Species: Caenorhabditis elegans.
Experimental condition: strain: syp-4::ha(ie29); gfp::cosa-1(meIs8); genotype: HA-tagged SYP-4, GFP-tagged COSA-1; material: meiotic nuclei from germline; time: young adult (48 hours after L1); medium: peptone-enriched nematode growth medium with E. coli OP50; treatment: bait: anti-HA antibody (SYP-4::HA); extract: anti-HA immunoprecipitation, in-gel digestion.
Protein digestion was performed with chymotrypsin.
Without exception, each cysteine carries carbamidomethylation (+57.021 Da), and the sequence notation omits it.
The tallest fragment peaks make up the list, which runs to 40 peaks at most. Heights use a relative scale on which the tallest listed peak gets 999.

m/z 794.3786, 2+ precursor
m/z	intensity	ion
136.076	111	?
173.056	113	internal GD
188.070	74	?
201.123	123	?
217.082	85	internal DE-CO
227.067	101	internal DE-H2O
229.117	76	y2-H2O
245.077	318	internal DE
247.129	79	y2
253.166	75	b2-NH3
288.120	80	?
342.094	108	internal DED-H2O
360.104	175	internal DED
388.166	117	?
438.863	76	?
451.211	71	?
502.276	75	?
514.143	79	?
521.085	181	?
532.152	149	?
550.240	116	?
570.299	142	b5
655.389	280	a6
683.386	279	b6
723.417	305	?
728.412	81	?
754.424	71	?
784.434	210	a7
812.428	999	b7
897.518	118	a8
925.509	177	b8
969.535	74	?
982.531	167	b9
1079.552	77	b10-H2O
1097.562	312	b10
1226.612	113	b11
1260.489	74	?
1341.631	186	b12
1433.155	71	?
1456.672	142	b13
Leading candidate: LRENGIEIGDEDDL, probability 0.99
Modifications: none
Elemental formula: C65H106N18O28
Calculated monoisotopic mass: 1586.7424 Da
Backbone bonds with an ion: 9 of 13
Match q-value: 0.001
Protein match: Aspartate--tRNA ligase, cytoplasmic (dars-1, Q03577)
Protein positions: 385-398
Taxon: Caenorhabditis elegans
Stretches of unproven order: L1-G5